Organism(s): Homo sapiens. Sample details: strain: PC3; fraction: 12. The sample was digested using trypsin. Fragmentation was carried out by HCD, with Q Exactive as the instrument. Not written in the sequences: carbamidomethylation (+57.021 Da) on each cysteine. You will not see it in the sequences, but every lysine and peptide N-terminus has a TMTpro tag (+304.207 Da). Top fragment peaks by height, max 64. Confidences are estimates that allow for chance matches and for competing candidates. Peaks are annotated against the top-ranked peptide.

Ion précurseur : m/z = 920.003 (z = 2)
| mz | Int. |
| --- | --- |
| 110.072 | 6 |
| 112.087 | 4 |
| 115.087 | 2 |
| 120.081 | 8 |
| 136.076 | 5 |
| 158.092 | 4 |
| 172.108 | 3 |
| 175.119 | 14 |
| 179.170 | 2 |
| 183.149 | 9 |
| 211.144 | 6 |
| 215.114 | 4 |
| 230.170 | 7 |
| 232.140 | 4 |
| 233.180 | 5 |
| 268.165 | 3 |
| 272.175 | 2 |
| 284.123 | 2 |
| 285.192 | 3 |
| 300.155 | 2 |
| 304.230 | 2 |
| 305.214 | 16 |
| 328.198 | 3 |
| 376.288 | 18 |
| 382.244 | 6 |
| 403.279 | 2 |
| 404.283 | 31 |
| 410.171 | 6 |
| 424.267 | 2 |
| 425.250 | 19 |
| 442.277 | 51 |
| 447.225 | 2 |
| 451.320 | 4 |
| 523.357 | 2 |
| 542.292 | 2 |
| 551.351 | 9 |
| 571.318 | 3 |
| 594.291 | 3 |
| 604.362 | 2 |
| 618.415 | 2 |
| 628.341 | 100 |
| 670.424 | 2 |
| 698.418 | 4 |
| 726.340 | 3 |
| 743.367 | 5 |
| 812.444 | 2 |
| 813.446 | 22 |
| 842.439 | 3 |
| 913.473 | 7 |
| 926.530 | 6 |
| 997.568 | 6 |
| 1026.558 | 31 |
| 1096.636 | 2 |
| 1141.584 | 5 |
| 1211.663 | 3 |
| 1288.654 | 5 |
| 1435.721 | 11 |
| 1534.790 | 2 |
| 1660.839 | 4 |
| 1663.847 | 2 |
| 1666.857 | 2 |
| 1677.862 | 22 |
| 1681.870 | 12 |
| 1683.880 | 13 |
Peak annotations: y1 +R 175.12 | y2 +G 232.14 | y4 +PL 442.28 | y5 +E 571.32 | y6 +G 628.34 | y7 +D 743.37 | y8 +V 842.44 | y9 +A 913.47 | y10 +I 1026.56 | y11 +D 1141.58 | y12 +F 1288.65 | y13 +F 1435.72 | b1 +V 404.28 | b2 +F 551.35 | b3 +F 698.42 | b4 +D 813.45 | b5 +I 926.53 | b6 +A 997.57 | b7 +V 1096.64 | b8 +D 1211.66 | y1-17 158.09 | y2-17 215.11 | y3-17 328.20 | y4-18 424.27 | y4-17 425.25 | y7-17 726.34 | a1 376.29 | a2 523.36 | a3 670.42 | int PL-28 183.15 | int PL 211.14 | int PLG 268.17 | int GEP 284.12 | int DIA 300.16 | int FFD 410.17 | int FDIA 447.23 | imm. R-17 112.09 | imm. F 120.08 | cleaved tag 305.21
Assignment: VFFDIAVDGEPLGR
Confidence: confident
Modified residues: only the fixed ones
Formula: C79[13C]7H132N18[15N]2O24
Monoisotopic mass: 1837.9899 Da
Intensity explained: 78%
Cleavages seen: 12 of 13
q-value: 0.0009
Protein match: Peptidyl-prolyl cis-trans isomerase A (PPIA, P62937)
Residues: 6-19
Protein's organism: Homo sapiens